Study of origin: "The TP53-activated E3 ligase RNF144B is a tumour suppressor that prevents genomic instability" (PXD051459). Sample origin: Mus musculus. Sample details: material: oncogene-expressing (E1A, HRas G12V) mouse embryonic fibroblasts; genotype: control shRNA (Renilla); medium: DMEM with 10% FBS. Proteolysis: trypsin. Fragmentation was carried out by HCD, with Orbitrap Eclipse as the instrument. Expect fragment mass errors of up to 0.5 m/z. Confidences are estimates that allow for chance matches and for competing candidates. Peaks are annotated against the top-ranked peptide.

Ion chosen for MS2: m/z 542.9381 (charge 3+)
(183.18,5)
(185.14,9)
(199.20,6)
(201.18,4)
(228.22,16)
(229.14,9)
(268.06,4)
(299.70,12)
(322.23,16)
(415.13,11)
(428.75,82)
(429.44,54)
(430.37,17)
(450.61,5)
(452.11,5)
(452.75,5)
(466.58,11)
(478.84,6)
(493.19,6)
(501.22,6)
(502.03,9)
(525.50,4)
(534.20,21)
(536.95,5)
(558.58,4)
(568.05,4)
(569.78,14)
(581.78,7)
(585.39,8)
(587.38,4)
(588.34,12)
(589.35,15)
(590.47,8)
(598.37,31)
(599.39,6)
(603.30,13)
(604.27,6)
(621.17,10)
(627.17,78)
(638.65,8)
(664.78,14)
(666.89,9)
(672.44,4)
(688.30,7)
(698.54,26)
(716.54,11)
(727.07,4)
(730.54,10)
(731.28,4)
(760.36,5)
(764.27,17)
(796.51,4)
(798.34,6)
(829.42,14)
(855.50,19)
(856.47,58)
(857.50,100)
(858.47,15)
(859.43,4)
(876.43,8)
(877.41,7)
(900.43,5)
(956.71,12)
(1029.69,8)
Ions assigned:
y6 598.37
b7 698.54
b8 829.42
y6++ 299.70
b8++ 415.13
b6 585.39
b10 1029.69
y8 798.34
y5 501.22
b9 900.43
Assignment: RQGDAGIMAEPASAPR
Estimated confidence: high, 99%
Mods: none; Precursor error: -1.2 ppm; Intensity explained: 14%; Backbone bonds with an ion: 6 of 15; Precursor neutral mass: 1625.792 Da